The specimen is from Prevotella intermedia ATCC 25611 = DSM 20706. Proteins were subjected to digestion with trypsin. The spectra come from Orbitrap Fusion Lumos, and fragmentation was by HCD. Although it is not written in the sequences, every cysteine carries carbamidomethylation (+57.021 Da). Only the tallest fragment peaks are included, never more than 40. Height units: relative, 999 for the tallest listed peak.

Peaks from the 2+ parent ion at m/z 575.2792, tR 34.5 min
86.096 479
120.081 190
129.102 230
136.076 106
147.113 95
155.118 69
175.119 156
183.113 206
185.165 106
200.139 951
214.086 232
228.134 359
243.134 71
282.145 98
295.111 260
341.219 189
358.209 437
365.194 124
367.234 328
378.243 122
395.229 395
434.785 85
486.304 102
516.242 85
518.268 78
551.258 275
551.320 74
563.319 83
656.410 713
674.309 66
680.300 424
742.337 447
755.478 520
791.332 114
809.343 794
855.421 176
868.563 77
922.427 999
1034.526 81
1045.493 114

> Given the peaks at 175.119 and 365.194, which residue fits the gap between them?
The residue mass of tryptophan (W) with oxidation to kynurenine is 190.074, which matches the gap of 190.075.

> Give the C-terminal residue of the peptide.
Arginine, written R.

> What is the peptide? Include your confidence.
  NLLEEGEW(+3.99)R | 90%

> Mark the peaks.
y7 922.43
a2 200.14
y6 809.34
imm L/I 86.10
y5 680.30
b2 228.13
y4 551.26
b3 341.22
y1 175.12
y2 365.19
y6-H2O 791.33
int(LE) 243.13

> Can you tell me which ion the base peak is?
m/z 922.427 is due to y7, that is, the last 7 residues (LEEGEWR), charge 1+.

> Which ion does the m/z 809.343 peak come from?
m/z: 809.343 | Ion: y6 | Description: the last 6 residues (EEGEWR), charge 1+

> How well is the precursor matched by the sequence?
The error is -2.0 ppm relative to the theoretical m/z of 575.2804.